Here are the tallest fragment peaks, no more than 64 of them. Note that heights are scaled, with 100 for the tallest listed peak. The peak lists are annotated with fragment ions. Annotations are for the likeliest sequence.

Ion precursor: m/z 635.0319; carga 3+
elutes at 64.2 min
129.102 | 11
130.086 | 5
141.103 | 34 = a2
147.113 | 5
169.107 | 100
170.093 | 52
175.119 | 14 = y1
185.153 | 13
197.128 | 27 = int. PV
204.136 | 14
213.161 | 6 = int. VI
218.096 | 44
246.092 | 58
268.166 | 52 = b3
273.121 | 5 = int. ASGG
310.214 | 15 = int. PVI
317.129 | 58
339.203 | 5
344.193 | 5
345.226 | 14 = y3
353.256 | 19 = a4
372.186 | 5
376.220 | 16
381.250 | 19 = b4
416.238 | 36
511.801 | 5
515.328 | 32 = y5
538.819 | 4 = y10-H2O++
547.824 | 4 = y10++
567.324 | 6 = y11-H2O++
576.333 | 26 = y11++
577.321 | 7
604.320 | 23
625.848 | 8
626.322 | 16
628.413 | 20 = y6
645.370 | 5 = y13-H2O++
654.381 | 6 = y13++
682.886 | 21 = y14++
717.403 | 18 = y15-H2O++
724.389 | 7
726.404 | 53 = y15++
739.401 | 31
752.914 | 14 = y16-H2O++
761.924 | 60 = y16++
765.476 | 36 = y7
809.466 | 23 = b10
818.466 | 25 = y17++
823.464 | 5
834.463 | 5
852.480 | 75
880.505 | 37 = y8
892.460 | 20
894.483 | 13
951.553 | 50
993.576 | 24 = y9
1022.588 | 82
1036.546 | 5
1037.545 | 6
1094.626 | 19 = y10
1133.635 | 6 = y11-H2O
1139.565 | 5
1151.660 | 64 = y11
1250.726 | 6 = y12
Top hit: APVIASGGVGTLDHLVAGIR
Certainty: 0.99
Elemental formula: C84H143N25O25 | Calculated monoisotopic mass: 1902.0687 Da | Precursor mass error: +2.7 ppm | Intensity explained: 47% | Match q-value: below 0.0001 | From protein: Imidazole glycerol phosphate synthase subunit HisF (hisF, Q57AH3) | Position in protein: 202-221 | Neutral mass: 1902.074 Da | Order taken from the database: A1-V3, V16-A17, G18-I19

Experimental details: The biological source of the sample is Brucella abortus. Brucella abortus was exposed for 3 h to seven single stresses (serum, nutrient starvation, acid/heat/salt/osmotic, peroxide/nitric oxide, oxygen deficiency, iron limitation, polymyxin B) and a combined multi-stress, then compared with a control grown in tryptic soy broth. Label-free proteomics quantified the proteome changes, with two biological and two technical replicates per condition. Conditions of this sample: strain: 104-M; material: cells. Proteins were subjected to digestion with trypsin. The mass spectrometer was Q Exactive.